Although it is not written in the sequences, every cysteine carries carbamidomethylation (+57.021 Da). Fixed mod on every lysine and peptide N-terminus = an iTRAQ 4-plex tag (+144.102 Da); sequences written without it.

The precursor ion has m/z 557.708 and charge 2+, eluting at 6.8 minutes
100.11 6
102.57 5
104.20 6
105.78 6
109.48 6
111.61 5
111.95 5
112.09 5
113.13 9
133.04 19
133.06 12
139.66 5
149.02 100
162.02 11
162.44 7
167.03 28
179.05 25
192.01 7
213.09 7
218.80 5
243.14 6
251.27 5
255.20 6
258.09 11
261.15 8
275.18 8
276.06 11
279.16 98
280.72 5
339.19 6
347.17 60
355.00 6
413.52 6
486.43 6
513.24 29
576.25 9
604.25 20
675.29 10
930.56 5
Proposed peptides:
1. SDPCAM(ox)NC | near certain, 99%
Modifications: oxidation on M6
Theoretical neutral mass: 1113.4011 Da
Bond coverage: 4 of 7
From protein: Protein lin-54 homolog (LIN54, Q6MZP7)
Protein's organism: Homo sapiens
Stretches of unproven order: S1-D2, P3-C4, M6-N7
Explained peaks:
133.04	Imm-C(cam)
179.05	y1
276.06	y2-NH3
347.17	b2
576.25	a4
604.25	b4
675.29	b5

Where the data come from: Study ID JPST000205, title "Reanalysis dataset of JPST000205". The biological source of the sample is Homo sapiens. iTRAQ 4-plex labelled peptides from HCT116 clones, SCX fractionation, reversed-phase LC-MS/MS on LTQ Orbitrap Velos with HCD (and CID) fragmentation. The sample: strain: HCT116; material: cells; health: colorectal cancer; itraq mix: metastatic clone (116, 117) vs non-metastatic parent clone (114, 115). Protein cleavage by trypsin. Instrument used: LTQ Orbitrap Velos.